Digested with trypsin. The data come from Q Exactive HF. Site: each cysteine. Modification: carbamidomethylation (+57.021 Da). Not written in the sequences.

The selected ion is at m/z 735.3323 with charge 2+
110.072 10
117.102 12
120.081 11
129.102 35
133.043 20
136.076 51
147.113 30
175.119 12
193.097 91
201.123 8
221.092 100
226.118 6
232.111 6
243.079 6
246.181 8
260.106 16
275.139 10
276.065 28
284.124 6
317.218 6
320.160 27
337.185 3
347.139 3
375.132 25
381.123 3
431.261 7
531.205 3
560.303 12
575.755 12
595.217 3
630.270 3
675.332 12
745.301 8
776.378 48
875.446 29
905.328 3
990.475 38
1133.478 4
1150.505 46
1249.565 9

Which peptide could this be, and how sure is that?
#1 GYVCDVTDENAVK (99%)

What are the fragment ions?
221.092  b2
193.097  a2
136.076  imm(Y)
776.378  y7
1150.505  y10
990.475  y9
129.102  y1-18
147.113  y1
875.446  y8
276.065  int CD
320.160  b3
375.132  int VCD
133.043  imm(C(cam))
260.106  int VC
560.303  y5
675.332  y6
575.755  y10^2
1249.565  y11
246.181  y2
201.123  int VT
431.261  y4
317.218  y3
232.111  int VC-28
1133.478  y10-17
595.217  b5

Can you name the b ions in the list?
b2, b3 and b5.